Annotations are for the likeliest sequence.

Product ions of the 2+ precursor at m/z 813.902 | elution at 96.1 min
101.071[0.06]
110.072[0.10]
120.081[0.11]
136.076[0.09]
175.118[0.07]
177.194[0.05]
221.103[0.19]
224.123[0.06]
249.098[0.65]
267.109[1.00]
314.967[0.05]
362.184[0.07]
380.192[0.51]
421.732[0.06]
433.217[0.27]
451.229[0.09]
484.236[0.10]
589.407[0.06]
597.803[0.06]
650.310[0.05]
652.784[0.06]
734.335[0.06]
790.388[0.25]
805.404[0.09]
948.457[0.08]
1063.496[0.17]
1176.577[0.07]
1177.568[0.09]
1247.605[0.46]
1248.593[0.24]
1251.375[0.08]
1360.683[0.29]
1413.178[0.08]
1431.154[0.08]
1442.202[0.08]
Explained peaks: 484.236 is y4, 734.335 is y6 +SY, 948.457 is y8 +TL, 1063.496 is y9 +D, 1176.577 is y10 +L, 1247.605 is y11 +A, 1360.683 is y12 +I, 267.109 is b2 +EH, 380.192 is b3 +I, 451.229 is b4 +A, 249.098 is b2-H2O, 362.184 is b3-H2O, 433.217 is b4-H2O, 650.310 is b12-H2O²⁺, 805.404 is precursor-NH3²⁺, 110.072 is imm(H), 136.076 is imm(Y)
Peptide call: EHIALDTLSYSSYK, probability 0.99
Elemental formula: C73H111N17O25
Monoisotopic mass: 1625.7937 Da
Matched intensity: 71%
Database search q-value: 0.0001
Precursor neutral mass: 1625.789 Da
Residues the ladder does not order: E1-H2, T7-L8, S9-Y10, S11-K14

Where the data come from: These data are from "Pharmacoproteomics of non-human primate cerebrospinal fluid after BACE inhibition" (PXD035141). Sample species: Macaca mulatta. Sample details: material: cerebrospinal fluid. Digestion was done with trypsin. Note that the data were acquired on Q Exactive with HCD fragmentation.